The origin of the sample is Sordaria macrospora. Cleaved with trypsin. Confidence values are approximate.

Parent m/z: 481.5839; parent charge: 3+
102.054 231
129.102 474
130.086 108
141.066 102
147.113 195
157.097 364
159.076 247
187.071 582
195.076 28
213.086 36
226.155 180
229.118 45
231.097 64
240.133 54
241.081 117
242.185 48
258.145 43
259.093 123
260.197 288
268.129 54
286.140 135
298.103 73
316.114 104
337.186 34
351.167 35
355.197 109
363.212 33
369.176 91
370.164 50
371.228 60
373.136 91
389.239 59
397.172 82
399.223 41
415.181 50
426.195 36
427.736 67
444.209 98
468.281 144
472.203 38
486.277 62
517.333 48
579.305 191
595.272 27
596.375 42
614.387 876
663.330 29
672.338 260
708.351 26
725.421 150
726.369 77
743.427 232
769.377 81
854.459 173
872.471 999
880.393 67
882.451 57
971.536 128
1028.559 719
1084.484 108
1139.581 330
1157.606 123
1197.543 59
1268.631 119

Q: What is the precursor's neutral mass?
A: 1441.730 Da, where the mass equals 3 times (m/z − 1.00728).

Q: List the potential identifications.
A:
  VGEEGVEEPKELK, 99%

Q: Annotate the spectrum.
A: imm E = 102.054, a(2) = 129.102, y(1)-NH3 = 130.086, y(1) = 147.113, b(2) = 157.097, int(GE-CO) = 159.076, int(GE) = 187.071, int(PK) = 226.155, int(VE) = 229.118, int(EE-CO) = 231.097, int(EE-H2O) = 241.081, y(2)-H2O = 242.185, a(3) = 258.145, int(EE) = 259.093, y(2) = 260.197, b(3)-H2O = 268.129, b(3) = 286.140, int(GEE-H2O) = 298.103, int(GEE) = 316.114, int(EPK-H2O) = 337.186, int(EPK) = 355.197, y(6)-H2O++ = 363.212, y(3)-H2O = 371.228, int(GEEG) = 373.136, y(3) = 389.239, b(4)-H2O = 397.172, b(4) = 415.181, y(7)-H2O++ = 427.736, a(5) = 444.209, int(PKEL) = 468.281, b(5) = 472.203, y(8)++ = 486.277, y(4) = 517.333, y(10)++ = 579.305, y(5)-H2O = 596.375, y(5) = 614.387, y(12)-H2O++ = 663.330, y(12)++ = 672.338, y(6)-H2O = 725.421, y(6) = 743.427, y(7)-H2O = 854.459, y(7) = 872.471, y(8) = 971.536, y(9) = 1028.559, y(10) = 1157.606, y(11)-H2O = 1268.631

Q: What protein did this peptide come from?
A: Serine hydrolase domain-containing protein (SMACR_09108, A0A8S8ZE70), residues 224 to 236.

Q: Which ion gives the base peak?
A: The peak at m/z 872.471 is the ion y(7), which here means the last 7 residues (EEPKELK), charge 1+.

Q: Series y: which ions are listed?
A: y1, y2, y3, y4, y5, y6, y7, y8, y9, y10 and y12.

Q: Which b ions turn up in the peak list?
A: b2, b3, b4 and b5.